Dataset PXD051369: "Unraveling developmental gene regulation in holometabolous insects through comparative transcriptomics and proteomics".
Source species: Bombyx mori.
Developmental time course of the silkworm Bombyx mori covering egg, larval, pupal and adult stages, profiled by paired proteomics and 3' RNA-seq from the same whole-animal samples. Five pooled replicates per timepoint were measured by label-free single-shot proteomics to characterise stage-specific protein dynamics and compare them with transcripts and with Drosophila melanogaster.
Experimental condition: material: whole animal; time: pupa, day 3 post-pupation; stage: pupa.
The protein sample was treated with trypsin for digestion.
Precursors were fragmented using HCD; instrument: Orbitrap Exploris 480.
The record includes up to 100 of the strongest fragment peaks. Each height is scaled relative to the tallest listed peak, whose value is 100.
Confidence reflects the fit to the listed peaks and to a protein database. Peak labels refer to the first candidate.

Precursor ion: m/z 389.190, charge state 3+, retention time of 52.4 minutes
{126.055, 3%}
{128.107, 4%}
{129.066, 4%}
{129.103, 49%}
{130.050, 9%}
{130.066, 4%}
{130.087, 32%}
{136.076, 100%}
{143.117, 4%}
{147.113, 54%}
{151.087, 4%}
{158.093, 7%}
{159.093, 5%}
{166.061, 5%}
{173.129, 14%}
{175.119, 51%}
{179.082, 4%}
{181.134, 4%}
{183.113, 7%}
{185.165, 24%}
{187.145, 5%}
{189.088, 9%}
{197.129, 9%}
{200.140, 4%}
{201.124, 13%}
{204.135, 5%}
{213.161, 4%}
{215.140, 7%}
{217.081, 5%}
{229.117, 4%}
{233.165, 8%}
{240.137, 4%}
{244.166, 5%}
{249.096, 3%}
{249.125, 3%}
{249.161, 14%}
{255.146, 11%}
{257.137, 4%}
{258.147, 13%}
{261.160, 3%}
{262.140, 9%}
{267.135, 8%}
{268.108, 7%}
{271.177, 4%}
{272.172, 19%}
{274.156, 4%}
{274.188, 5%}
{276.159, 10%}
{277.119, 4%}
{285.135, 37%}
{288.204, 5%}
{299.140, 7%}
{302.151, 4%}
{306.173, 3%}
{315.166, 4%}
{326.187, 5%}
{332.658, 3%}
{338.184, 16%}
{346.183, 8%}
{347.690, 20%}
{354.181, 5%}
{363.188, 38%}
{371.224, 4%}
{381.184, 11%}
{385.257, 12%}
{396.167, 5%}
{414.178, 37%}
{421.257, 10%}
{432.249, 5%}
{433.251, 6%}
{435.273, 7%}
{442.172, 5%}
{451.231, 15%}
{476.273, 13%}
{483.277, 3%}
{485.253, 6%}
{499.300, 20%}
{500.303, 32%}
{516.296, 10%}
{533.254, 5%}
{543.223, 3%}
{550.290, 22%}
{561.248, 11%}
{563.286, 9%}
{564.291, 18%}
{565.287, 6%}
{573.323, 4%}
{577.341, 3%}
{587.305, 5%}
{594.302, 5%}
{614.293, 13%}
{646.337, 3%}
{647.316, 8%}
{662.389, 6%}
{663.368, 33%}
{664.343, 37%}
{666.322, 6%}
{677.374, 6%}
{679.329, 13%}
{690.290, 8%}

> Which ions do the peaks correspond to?
| m/z | ion |
|---|---|
| 129.103 | y1-18 |
| 130.087 | y1-17 |
| 147.113 | y1 |
| 258.147 | y2-18 |
| 276.159 | y2 |
| 285.135 | b2 |
| 363.188 | y3 |
| 396.167 | b3-18 |
| 414.178 | b3 |
| 476.273 | y4 |
| 533.254 | a4 |
| 543.223 | int(HEFE) |
| 561.248 | b4 |
| 587.305 | y5-18 |
| 690.290 | b5 |

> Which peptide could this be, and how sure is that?
1. FHEFEISEK [99%]